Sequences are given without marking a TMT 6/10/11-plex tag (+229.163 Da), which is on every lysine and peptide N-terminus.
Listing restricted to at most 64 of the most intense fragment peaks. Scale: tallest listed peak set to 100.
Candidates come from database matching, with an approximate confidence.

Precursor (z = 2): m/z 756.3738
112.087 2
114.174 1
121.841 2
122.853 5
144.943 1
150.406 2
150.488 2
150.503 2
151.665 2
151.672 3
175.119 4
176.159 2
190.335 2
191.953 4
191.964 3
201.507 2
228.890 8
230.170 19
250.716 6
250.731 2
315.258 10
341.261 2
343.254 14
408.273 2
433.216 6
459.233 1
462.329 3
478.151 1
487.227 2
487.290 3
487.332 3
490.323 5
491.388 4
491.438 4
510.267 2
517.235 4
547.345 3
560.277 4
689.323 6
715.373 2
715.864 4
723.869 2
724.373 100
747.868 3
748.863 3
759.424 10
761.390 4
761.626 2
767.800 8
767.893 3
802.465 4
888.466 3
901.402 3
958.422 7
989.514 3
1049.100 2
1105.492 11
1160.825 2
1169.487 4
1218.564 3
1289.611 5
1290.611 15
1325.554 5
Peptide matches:
#1 IFGPDETM(ox)SNR 99%
Calculated monoisotopic mass: 1510.7289 Da
Error: +2.8 ppm
Intensity explained: 59%
Neutral mass: 1510.733 Da
Order not shown by the fragments: P4-D5, M8-N10
Interpreted peaks: 112.087 -> imm R-17 | 175.119 -> y1 | 230.170 -> intact tag | 315.258 -> a1 | 343.254 -> b1 | 459.233 -> y4-64 | 462.329 -> a2 | 490.323 -> b2 | 547.345 -> b3 | 560.277 -> y5-64 | 689.323 -> y6-64 | 724.373 -> precursor-64^2+ | 759.424 -> b5 | 888.466 -> b6 | 901.402 -> y8-64 | 958.422 -> y9-64 | 989.514 -> b7 | 1105.492 -> y10-64 | 1169.487 -> y10

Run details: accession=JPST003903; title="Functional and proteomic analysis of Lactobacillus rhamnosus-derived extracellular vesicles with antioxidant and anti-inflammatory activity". Taxon: Lacticaseibacillus rhamnosus. The study compares the proteomes of naturally secreted extracellular vesicles (EVs) and artificially generated cell-derived vesicles (CDVs) from a water kefir isolate of Lactobacillus rhamnosus. The vesicle types were also compared in antioxidant and anti-inflammatory cell assays. Six samples were TMT 6-plex labelled and pooled into one LC-MS/MS run. Experimental condition: strain: BS-Pro-8 (KCTC 15876BP); material: bacterial vesicles (extracellular vesicles and cell-derived vesicles, pooled); method: TMT 6-plex, nano-LC C18, Orbitrap Exploris 480; tmt channels: extracellular vesicles and cell-derived vesicles. Protein cleavage by trypsin. Fragmentation | HCD.